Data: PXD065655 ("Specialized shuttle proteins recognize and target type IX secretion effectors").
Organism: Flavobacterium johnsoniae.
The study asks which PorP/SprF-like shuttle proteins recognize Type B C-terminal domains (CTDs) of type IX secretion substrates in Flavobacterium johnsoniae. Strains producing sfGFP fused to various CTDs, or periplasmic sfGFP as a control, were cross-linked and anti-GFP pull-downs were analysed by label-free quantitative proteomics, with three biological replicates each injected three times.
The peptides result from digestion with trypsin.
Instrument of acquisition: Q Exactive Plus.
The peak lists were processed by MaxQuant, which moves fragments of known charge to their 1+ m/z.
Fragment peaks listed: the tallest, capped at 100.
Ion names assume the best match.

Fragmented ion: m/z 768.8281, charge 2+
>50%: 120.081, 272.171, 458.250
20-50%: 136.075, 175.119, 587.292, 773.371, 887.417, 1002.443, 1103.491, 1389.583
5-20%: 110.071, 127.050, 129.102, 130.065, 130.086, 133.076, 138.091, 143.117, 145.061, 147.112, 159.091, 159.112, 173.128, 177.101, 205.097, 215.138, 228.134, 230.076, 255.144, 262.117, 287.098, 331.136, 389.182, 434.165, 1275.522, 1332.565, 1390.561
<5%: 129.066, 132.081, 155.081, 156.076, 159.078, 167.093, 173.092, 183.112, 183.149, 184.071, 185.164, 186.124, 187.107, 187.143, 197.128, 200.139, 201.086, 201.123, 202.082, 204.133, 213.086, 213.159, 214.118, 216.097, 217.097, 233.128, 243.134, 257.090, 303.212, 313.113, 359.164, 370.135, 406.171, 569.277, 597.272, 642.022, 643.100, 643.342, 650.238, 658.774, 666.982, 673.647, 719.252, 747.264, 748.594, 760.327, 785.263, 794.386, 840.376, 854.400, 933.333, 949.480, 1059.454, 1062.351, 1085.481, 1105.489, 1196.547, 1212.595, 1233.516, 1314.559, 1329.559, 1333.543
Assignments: F immonium = 120.081, W immonium = 159.091, y1 = 175.119, a2 = 177.101, int GD(cam)-CO = 202.082, b2 = 205.097, int GD(cam) = 230.076, y2-NH3 = 255.144, b3 = 262.117, y2 = 272.171, int GGD(cam) = 287.098, a4 = 406.171, b4 = 434.165, y3 = 458.250, y4-H2O = 569.277, y4 = 587.292, b6 = 650.238, b7-NH3 = 747.264, y5 = 773.371, y6 = 887.417, b8-NH3 = 933.333, y7 = 1002.443, y8-H2O = 1085.481, y8 = 1103.491, y9 = 1275.522, y10-H2O = 1314.559, y10 = 1332.565, y11 = 1389.583
What it could be:
#1 FGGD(cam)TDNWEWPR, probability 90%
Modified residues: carbamidomethylation on D4
Theoretical neutral mass: 1535.6430 Da
Mass error: -0.9 ppm
Intensity explained: 64%
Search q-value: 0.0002
Measured neutral mass: 1535.642 Da
Residues whose order the peaks leave open: none